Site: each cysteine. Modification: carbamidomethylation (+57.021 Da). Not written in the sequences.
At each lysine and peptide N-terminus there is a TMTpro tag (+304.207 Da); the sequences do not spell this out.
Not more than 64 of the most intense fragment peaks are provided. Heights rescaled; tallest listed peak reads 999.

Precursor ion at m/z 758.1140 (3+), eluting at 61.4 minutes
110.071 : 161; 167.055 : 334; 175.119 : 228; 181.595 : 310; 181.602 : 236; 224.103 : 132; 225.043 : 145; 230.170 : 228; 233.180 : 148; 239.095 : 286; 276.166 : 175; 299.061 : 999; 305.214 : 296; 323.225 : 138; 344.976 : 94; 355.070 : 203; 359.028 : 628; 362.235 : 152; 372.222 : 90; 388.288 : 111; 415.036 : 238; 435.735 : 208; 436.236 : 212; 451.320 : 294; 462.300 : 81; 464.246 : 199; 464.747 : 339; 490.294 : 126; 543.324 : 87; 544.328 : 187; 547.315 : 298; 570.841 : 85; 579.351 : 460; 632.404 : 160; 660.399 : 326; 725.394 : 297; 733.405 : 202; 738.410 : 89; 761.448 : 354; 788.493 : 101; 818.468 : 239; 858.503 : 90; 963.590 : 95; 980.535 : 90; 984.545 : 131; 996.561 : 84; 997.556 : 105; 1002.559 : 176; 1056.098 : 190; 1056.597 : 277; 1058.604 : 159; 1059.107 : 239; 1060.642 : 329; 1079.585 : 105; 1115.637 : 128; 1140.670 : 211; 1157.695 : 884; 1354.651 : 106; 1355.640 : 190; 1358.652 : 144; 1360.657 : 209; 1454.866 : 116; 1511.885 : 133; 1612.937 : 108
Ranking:
- GQGLTGPSLPPGTPTRK	99%
Calculated monoisotopic mass: 2271.3196 Da; Share of listed intensity explained: 38%; Backbone bonds with an ion: 11 of 16; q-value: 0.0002; Source protein: Peroxisomal bifunctional enzyme (Ehhadh, Q9DBM2); Position in protein: 531-547; Taxon: Mus musculus; Order taken from the database: P7-S8, G12-R16
Peak assignments: 1157.695 -> y8, 579.351 -> y8^2, 761.448 -> b5, 1060.642 -> y7, 660.399 -> b4, 547.315 -> b3, 305.214 -> tag ion, 451.320 -> y1, 818.468 -> b6, 1140.670 -> y8-NH3, 1002.559 -> b8, 632.404 -> a4, 362.235 -> b1, 1511.885 -> y12, 984.545 -> b8-H2O, 1115.637 -> b9, 490.294 -> b2, 1454.866 -> y11, 1612.937 -> y13, 788.493 -> y4-NH3, 963.590 -> y6, 570.841 -> y8-NH3^2, 462.300 -> a2

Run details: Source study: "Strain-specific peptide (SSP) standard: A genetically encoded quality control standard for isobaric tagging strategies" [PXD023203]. Sample from Mus musculus. The sample: material: liver; mixed channels: liver from 8 mouse strains (129S1/SvImJ, A/J, C57BL/6J, CAST/EiJ, NOD/ShiLtJ, NZO/HlLtJ, PWK/PhJ, WSB/EiJ). Peptides were generated by digestion with trypsin. Instrument: Orbitrap Eclipse, HCD.